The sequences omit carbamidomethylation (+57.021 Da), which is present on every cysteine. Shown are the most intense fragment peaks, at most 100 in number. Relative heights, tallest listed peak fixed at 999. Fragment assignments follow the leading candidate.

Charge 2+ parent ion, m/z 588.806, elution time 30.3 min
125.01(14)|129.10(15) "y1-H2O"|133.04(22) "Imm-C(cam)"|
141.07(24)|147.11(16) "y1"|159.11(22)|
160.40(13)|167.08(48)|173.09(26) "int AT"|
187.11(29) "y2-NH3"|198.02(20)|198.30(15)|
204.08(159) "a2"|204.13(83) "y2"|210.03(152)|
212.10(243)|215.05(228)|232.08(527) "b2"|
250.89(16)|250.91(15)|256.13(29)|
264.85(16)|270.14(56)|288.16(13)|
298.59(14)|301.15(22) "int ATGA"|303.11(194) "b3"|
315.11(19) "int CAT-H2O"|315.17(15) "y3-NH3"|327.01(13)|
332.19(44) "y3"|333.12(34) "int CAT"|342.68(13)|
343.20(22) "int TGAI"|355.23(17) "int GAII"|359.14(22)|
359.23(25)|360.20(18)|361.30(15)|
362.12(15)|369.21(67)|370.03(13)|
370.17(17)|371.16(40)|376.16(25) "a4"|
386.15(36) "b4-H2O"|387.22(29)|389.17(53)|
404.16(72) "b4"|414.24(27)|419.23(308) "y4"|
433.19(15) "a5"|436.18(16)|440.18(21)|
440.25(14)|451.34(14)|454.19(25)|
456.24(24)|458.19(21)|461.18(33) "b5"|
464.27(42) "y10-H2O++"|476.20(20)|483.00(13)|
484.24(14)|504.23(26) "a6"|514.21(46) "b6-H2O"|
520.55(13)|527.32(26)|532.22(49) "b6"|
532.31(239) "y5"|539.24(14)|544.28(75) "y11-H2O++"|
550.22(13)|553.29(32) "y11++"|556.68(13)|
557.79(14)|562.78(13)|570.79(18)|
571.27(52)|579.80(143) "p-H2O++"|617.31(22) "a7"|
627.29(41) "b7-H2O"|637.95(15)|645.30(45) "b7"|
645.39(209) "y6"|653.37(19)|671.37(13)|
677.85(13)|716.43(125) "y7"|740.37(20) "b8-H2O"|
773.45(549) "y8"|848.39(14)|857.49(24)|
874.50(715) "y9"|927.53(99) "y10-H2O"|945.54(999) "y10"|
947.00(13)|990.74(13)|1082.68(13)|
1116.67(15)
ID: ACATGAIISQGK
P(correct): 0.99
Theoretical neutral mass: 1175.5969 Da
Share of listed intensity explained: 74%
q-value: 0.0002
Organism: Dehalococcoides mccartyi
Measured neutral mass: 1175.597 Da
Stretches of unproven order: none

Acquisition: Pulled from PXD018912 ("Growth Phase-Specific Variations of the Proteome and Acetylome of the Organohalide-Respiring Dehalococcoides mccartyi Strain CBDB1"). Source species: Dehalococcoides mccartyi CBDB1. Urea lysis with freeze/thaw and sonication, DTT/IAA, trypsin digestion, C18 desalting; acetyl-lysine peptides enriched with PTMScan antibody beads; nanoLC C18 100 min gradient, Orbitrap Fusion or Q Exactive HF, HCD data-dependent acquisition. Sample details: strain: CBDB1; material: cells; medium: carbonate-buffered synthetic medium with acetate, hydrogen and 1,2,3-trichlorobenzene. enzyme=trypsin.